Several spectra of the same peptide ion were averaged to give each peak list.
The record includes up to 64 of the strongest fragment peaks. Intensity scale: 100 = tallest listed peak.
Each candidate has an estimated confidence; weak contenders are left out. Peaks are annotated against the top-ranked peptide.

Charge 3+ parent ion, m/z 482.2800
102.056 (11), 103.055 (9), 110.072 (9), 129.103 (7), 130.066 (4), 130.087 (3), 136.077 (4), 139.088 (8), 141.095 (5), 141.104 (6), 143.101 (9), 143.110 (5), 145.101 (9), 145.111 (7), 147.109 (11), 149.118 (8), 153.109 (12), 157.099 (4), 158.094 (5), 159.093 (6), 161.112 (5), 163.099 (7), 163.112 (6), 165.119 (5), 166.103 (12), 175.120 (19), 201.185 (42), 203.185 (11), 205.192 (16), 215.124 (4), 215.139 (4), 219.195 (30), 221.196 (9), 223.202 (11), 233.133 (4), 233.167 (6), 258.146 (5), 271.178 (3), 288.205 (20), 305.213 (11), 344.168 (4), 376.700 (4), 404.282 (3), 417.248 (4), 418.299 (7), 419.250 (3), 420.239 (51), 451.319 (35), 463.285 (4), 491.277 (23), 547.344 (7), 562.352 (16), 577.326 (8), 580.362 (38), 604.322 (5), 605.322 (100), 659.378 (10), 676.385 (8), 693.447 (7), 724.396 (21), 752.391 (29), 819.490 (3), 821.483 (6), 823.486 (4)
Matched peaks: 451.319 is y1, 580.362 is y2, 693.447 is y3, 420.239 is b1, 491.277 is b2, 605.322 is b3, 752.391 is b4, 562.352 is y2-H2O, 823.486 is y4-NH3, 463.285 is a2, 577.326 is a3, 724.396 is a4, 102.056 is imm E, 305.213 is tag ion
Top hit: (itraq8)-DANFIEK(itraq8)
How sure: 0.99
Calculated monoisotopic mass: 1443.8183 Da
Matched intensity: 46%
Cleavages seen: 6 of 6
Protein's organism: Escherichia coli

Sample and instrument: organism=Escherichia coli. Acquired with HCD fragmentation.